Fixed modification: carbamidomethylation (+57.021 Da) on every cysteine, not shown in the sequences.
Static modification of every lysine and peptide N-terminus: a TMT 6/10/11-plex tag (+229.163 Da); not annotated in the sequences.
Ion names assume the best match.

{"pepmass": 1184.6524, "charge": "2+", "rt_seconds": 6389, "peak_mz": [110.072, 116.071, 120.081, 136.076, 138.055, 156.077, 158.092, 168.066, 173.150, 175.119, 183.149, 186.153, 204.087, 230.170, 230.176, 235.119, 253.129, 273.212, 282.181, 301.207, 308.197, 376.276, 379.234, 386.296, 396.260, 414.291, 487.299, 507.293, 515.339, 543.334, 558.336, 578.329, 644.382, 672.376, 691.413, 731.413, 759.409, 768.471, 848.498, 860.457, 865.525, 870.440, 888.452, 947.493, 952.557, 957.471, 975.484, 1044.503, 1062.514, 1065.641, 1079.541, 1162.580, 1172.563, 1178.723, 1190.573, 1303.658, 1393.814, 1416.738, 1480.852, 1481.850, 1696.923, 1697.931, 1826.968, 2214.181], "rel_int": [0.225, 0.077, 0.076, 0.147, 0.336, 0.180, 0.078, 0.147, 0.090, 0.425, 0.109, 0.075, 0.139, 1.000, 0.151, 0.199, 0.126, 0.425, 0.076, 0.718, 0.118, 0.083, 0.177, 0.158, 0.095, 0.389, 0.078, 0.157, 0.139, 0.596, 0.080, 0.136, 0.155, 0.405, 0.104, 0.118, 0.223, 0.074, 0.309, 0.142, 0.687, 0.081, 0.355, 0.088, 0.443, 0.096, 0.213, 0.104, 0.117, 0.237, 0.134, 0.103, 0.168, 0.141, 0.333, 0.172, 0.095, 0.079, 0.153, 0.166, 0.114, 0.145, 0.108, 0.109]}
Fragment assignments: 175.119 y_1 +R, 487.299 y_4 +QAI, 558.336 y_5 +A, 768.471 y_7 +PL, 865.525 y_8 +P, 952.557 y_9 +S, 1065.641 y_10 +I, 1178.723 y_11 +L, 1393.814 y_13 +SQ, 1480.852 y_14 +S, 1696.923 y_16 +SE, 301.207 b_1 +A, 414.291 b_2 +L, 543.334 b_3 +E, 672.376 b_4 +E, 759.409 b_5 +S, 888.452 b_6 +E, 975.484 b_7 +S, 1062.514 b_8 +S, 1190.573 b_9 +Q, 1303.658 b_10 +L, 1416.738 b_11 +I, 158.092 y_1-17, 848.498 y_8-17, 870.440 b_6-18, 957.471 b_7-18, 1044.503 b_8-18, 1172.563 b_9-18, 273.212 a_1, 386.296 a_2, 515.339 a_3, 644.382 a_4, 731.413 a_5, 860.457 a_6, 947.493 a_7, 1162.580 a_9, 282.181 int PLA, 308.197 int PPL, 379.234 int PPLA, 507.293 int PPLAQ, 578.329 int PPLAQA, 230.170 cleaved tag, 1481.850 y_14 M+1, 1697.931 y_16 M+1
First choice: ALEESESSQLISPPLAQAIR - 99%
Modified residues: only the fixed ones | Calculated monoisotopic mass: 2367.2848 Da | Precursor mass error: +2.3 ppm | Matched intensity: 79% | Bonds covered: 16 of 19 | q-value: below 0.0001

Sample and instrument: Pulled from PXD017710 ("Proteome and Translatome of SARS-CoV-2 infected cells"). The sample comes from Homo sapiens. Experimental condition: run type: fraction series; material: cells; fraction: 3. Peptides were produced with trypsin as the protease. Mass spectrometer: Q Exactive HF. Fragmentation method: HCD.